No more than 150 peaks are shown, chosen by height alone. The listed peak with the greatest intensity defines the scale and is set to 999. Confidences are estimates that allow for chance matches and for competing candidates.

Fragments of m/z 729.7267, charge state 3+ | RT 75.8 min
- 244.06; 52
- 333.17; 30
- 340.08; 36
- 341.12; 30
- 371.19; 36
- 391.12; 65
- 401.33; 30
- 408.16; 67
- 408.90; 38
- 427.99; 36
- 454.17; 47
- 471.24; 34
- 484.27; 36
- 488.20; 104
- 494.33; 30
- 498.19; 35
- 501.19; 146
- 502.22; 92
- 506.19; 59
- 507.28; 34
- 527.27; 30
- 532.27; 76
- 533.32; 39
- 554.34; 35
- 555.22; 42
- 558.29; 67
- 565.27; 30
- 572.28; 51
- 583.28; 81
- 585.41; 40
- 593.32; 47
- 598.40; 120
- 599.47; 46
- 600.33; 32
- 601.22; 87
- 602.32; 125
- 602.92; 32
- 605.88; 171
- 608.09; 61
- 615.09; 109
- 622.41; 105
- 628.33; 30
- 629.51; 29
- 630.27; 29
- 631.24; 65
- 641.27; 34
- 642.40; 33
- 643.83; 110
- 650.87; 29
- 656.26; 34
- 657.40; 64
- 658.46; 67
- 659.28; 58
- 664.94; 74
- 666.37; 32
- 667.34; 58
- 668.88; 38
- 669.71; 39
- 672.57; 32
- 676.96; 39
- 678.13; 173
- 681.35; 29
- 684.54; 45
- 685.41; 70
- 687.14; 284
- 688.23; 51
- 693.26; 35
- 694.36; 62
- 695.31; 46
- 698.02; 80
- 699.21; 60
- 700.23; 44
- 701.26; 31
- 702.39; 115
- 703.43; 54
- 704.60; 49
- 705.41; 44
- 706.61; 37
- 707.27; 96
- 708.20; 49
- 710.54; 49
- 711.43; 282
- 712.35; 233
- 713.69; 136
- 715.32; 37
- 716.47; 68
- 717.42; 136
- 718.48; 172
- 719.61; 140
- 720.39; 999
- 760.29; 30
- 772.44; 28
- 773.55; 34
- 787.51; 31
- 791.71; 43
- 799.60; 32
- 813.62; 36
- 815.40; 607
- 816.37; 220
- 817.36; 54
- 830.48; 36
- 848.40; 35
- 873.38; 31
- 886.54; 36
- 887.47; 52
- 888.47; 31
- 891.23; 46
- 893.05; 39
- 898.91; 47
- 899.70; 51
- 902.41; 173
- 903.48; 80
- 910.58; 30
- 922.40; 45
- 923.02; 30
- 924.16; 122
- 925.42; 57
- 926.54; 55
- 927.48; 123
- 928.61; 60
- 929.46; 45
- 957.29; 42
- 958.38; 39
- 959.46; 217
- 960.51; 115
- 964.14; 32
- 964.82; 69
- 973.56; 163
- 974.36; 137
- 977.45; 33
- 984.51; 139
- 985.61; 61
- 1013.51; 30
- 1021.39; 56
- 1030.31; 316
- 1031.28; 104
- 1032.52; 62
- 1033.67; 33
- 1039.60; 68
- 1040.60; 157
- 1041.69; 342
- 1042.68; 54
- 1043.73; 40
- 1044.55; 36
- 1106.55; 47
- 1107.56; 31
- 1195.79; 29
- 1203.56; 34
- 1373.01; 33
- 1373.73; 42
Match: KLVTKDELGPFGSPIVDSER
Estimated confidence: 99%
Lower-ranked matches: none close
Mods: none; Formula: C97H159N25O32; Mass error: -0.0 ppm; Matched intensity: 30%; Backbone bonds with an ion: 14 of 19; Source protein: DNA/RNA-binding domain of Phe-tRNA-synthetase-like protein (HNR31_001426, A0A7V9Z5X8); Position in protein: 152-171; Precursor neutral mass: 2186.158 Da; Residues the ladder does not order: T4-D6, I15-V16, S18-R20
Fragment ions: 391.12 -> y3; 488.20 -> y4-H2O; 506.19 -> y4; 602.32 -> y11^2+; 605.88 -> b11-H2O^2+; 615.09 -> b11^2+; 643.83 -> b12^2+; 667.34 -> b6-H2O; 685.41 -> b6; 718.48 -> y6; 815.40 -> y7; 816.37 -> y7 M+1; 902.41 -> y8; 903.48 -> y8 M+1; 924.16 -> y17^2+; 927.48 -> b8; 928.61 -> b8 M+1; 959.46 -> y9; 960.51 -> y9 M+1; 973.56 -> y18^2+; 984.51 -> b9; 985.61 -> b9 M+1; 1030.31 -> y19^2+; 1106.55 -> y10; 1107.56 -> y10 M+1; 1203.56 -> y11; 1373.73 -> y13

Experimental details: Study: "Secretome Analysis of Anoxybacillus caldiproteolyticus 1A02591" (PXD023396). The sample originates from Thermaerobacillus caldiproteolyticus. The sample: strain: 1A02591; material: culture supernatant (secretome); medium: casein medium (0.3% casein, 0.2% yeast extract, artificial seawater, pH 7.5); time: 12 h growth at 55°C; extract: TCA/acetone precipitated proteins, trypsin digest; genome: JAEILW000000000. The enzyme used for digestion was trypsin. MS/MS on LTQ Orbitrap Elite, fragmentation by CID. MS2 resolution: low (0.5 m/z tolerance).